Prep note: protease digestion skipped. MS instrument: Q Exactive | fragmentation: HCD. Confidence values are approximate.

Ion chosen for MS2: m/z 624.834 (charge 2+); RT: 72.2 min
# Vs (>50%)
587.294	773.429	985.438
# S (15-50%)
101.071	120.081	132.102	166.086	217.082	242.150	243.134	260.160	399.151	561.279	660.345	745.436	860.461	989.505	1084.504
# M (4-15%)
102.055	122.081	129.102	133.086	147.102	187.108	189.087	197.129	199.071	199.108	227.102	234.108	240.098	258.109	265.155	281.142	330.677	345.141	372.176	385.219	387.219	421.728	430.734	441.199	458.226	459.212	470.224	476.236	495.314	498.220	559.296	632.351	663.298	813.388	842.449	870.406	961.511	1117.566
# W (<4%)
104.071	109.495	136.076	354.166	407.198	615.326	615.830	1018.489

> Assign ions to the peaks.
ion	m/z
imm(Q)	101.071
imm(E)	102.055
imm(F)	120.081
y1	132.102
y2-H2O	242.150
y2-NH3	243.134
y2	260.160
b5++	330.677
internal-SEQ	345.141
y3-NH3	372.176
b6++	387.219
b7-H2O++	421.728
b7++	430.734
y4-H2O	458.226
y4-NH3	459.212
y4	476.236
b4	561.279
prec-H2O++	615.830
a5	632.351
b5	660.345
a6	745.436
b6	773.429
b7-H2O	842.449
b7	860.461
a8	961.511
b8	989.505
b9	1117.566

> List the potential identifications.
REFQVISEQL, almost certain, 99%